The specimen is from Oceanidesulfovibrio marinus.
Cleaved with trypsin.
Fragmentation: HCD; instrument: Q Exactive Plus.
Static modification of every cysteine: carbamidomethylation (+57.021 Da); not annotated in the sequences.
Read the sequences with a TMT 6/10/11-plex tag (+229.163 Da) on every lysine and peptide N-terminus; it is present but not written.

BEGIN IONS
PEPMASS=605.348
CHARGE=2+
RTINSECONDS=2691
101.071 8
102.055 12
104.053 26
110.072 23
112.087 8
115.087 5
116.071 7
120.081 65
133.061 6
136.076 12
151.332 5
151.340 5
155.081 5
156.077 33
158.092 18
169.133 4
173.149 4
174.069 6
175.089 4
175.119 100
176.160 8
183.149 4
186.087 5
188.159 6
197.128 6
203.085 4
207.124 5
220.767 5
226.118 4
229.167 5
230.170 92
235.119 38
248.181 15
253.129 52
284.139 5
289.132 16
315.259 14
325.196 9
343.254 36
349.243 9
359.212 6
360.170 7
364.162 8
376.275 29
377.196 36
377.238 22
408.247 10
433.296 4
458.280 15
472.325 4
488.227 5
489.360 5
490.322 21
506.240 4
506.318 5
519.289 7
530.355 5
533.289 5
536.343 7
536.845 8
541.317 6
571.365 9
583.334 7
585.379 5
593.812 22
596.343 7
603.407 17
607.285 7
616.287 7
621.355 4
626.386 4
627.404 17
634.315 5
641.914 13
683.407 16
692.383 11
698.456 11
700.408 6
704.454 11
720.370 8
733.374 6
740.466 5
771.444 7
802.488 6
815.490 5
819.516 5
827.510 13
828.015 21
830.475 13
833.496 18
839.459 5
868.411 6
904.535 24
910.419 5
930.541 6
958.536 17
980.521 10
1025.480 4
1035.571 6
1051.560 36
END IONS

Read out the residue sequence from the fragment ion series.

The neutral mass calculated from the precursor m/z 605.348 and charge 2+ is 1208.681 Da.

Start at 19.018 (water plus a proton) and follow the y series from the C-terminus:
y1 175.119: +156.101 = R
y3 377.196: +202.077 = maybe A + M, or D + S, or T + T; order not shown
y4 506.240: +129.044 = E
y5 607.285: +101.045 = T
y6 720.370: +113.085 = L/I
Last y ion to whole peptide (MH+): 489.32 = maybe F + L/I, after taking off the terminal +229.16; order not shown

Reading the b ions from the N-terminus, with a proton (1.007) as the start:
b1 377.238: +376.231 = F with the terminal +229.16
b2 490.322: +113.084 = L/I
b3 603.407: +113.085 = L/I
b4 704.454: +101.047 = T
b5 833.496: +129.042 = E
b6 904.535: +71.039 = A
b7 1035.571: +131.036 = M
Last b ion to whole peptide (MH+, less water): 156.11 = R

Assigned peptide FLITEAMR, theoretical mass 1208.679 Da. The ladders do not distinguish L from I.

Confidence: 99%
Annotated peaks: 102.055 (imm E); 104.053 (imm M); 112.087 (imm R-NH3); 120.081 (imm F); 158.092 (y1-NH3); 175.119 (y1); 230.170 (cleaved tag); 289.132 (y2-NH3); 349.243 (a1); 360.170 (y3-NH3); 377.196 (y3); 377.238 (b1); 488.227 (y4-H2O); 490.322 (b2); 506.240 (y4); 596.343 (p-H2O++); 603.407 (b3); 607.285 (y5); 704.454 (b4); 720.370 (y6); 815.490 (b5-H2O); 833.496 (b5); 904.535 (b6); 1035.571 (b7)